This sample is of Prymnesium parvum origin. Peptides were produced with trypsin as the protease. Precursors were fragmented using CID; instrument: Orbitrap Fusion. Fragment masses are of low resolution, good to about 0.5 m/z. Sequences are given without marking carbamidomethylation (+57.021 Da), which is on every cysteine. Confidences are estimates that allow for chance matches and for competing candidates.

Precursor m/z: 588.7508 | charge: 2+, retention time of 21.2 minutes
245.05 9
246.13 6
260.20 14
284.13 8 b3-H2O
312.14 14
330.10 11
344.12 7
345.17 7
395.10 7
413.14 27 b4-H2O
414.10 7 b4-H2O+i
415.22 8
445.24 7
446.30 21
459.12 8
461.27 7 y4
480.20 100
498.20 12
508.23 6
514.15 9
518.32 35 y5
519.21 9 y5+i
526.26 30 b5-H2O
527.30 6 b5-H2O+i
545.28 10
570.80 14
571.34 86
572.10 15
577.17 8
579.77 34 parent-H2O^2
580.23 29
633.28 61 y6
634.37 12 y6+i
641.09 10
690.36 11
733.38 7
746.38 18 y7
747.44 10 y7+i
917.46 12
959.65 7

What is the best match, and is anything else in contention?
EGDELDGDQAK
Confidence: 99%
Could also be: none

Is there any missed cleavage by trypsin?
The peptide contains none.

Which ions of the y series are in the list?
y4, y5, y6 and y7.

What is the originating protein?
Ribosome assembly factor mrt4 (AB1Y20_014241, A0AB34IH36), residues 179 to 189.